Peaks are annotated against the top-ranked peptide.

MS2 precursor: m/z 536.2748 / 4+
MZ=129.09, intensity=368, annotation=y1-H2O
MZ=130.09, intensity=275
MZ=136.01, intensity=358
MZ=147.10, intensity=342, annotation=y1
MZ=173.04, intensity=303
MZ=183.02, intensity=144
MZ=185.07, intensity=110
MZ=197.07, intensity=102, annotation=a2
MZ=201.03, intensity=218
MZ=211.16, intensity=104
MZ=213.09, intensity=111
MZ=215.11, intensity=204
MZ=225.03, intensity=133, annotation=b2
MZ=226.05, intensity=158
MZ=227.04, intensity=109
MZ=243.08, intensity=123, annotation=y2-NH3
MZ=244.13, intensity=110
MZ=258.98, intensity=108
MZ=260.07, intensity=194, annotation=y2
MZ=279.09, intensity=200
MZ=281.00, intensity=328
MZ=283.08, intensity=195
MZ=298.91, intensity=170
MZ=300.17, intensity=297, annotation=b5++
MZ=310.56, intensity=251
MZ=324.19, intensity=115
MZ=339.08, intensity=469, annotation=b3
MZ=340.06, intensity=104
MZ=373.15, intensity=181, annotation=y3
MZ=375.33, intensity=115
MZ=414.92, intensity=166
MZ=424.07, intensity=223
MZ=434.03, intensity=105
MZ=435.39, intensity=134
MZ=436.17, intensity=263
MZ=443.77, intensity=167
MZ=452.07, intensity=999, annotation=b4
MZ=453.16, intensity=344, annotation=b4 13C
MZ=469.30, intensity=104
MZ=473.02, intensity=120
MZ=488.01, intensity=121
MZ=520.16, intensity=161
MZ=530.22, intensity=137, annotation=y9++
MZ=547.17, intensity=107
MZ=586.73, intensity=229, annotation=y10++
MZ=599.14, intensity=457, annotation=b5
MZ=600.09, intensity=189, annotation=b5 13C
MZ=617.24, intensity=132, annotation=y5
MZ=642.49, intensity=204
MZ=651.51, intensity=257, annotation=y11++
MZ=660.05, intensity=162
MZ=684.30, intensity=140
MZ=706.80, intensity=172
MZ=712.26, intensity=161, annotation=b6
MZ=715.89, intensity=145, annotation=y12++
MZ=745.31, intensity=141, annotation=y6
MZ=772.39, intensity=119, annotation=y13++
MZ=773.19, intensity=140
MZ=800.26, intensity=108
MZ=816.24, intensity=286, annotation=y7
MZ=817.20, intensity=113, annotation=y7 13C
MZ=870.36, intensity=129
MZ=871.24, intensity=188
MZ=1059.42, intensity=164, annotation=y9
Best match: HSNLM[+15.9949]LEELDKAQEDILK - confident, 99%
Chemical formula: C91H152N24O33S; Error: +1.2 ppm; Backbone bonds with an ion: 14 of 17; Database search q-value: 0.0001; Protein match: Band 4.1-like protein 2 (EPB41L2, O43491); Precursor neutral mass: 2141.070 Da; Order taken from the database: H1-S2, D10-K11, E14-D15

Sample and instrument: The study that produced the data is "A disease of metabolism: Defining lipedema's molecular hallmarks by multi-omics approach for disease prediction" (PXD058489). Organism of origin: Homo sapiens. Digested with trypsin. Instrument = Orbitrap Fusion Lumos. The fragment scans are low resolution (about ±0.5 m/z).